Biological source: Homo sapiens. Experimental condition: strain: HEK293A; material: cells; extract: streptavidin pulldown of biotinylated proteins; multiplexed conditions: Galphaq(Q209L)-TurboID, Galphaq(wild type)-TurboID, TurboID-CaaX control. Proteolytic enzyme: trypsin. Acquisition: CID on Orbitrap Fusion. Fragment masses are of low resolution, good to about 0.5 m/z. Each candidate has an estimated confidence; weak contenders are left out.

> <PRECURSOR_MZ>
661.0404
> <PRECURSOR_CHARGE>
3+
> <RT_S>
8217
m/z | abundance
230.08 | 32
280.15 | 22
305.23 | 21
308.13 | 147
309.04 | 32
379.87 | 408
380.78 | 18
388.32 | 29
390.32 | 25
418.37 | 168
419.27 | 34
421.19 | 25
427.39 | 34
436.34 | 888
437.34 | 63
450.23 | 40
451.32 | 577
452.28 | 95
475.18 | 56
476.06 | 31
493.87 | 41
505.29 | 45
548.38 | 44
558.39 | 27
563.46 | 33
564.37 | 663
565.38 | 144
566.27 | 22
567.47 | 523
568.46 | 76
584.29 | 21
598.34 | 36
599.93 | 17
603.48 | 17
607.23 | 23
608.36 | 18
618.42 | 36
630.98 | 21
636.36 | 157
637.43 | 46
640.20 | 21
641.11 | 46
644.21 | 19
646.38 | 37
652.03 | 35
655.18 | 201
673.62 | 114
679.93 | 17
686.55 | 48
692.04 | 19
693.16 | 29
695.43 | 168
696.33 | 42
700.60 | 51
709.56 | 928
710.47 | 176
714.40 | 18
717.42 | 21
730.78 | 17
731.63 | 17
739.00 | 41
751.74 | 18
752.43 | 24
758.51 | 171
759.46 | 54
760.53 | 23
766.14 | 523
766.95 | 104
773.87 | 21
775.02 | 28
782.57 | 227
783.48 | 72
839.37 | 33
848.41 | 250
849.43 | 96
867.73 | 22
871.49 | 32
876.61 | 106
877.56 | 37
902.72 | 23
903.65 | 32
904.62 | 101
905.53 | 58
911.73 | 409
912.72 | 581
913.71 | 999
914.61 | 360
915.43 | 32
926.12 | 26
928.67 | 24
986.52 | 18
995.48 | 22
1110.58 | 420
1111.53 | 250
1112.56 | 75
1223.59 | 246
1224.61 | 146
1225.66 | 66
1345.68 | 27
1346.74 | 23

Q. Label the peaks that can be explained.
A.
379.87  y3^2+
390.32  a1
418.37  b1
419.27  b1 13C
436.34  y4^2+
451.32  y1
452.28  y1 13C
493.87  y5^2+
505.29  b2
564.37  y2
565.38  y2 13C
567.47  y6^2+
618.42  b3-H2O
636.36  b3
637.43  b3 13C
655.18  prec-H2O^3+
673.62  y8^2+
709.56  b9^2+
739.00  y9^2+
758.51  y3
759.46  y3 13C
766.14  b10^2+
782.57  y10^2+
848.41  b5
849.43  b5 13C
871.49  y4
986.52  y5
995.48  b6
1110.58  b7
1111.53  b7 13C
1223.59  b8
1224.61  b8 13C
1345.68  y8
1346.74  y8 13C

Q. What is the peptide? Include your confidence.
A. (tmtpro)-ISMPDFDLH(cam)LK(tmtpro)
Estimated confidence: highly likely, 90%
Alternatives: none

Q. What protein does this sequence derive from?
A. Neuroblast differentiation-associated protein AHNAK (AHNAK, Q09666), residues 2579 to 2589.

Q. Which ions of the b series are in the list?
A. b1, b2, b3, b5, b6, b7, b8, b9 and b10.

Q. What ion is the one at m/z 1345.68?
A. The ion y8 accounts for m/z 1345.68: the last 8 residues (PDFDLHLK), charge 1+.

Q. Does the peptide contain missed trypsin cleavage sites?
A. No site was missed.